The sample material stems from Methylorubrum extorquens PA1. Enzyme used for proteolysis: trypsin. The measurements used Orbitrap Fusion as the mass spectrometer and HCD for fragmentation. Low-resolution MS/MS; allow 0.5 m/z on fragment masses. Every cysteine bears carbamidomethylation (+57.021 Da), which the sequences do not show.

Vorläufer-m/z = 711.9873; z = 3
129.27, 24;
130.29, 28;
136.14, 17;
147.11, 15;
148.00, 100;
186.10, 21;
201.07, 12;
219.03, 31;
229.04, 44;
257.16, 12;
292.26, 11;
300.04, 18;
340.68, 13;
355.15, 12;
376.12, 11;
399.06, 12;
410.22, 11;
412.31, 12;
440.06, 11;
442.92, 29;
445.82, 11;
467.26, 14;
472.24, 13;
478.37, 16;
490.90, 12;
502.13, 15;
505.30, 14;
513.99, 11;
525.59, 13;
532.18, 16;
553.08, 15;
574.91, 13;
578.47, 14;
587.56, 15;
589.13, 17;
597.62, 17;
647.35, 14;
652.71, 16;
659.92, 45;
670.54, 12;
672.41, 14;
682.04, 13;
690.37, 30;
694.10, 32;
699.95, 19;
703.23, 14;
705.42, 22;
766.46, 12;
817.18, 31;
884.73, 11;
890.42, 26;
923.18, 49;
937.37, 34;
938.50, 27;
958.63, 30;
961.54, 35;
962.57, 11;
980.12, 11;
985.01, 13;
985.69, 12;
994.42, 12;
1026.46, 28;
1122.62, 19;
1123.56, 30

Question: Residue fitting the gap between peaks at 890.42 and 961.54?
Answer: The separation is 71.12, consistent with alanine (A) at residue mass 71.04.

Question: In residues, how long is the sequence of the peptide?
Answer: It has 20 residues.

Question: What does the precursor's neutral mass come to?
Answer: Neutral mass = 3 × (m/z − 1.00728) = 2132.940 Da.

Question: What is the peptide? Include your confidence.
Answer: YKGPEDEAAPEKTDTPDAAE (confidence 99%)

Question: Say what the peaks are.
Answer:
immonium Y	136.14
y1+	148.00
y2-H2O+	201.07
y2+	219.03
b2+	292.26
b7++	410.22
b8++	445.82
y5+	502.13
y11++	587.56
b6-H2O+	672.41
b6+	690.37
b14++	766.46
b15++	817.18
b8+	890.42
b17++	923.18
b18++	958.63
b9+	961.54
b9+ iso1	962.57
b19-H2O++	985.01
b19++	994.42

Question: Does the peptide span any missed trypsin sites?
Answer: 2, namely after K2 and K12.

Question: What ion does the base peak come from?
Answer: That's y1+ at m/z 148.00, in other words the last residue (E), charge 1+.

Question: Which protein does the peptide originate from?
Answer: DUF4167 domain-containing protein (TK0001_5238, A0A2N9AWV8), residues 416 to 435; the same sequence is also encoded elsewhere (other genes: 1).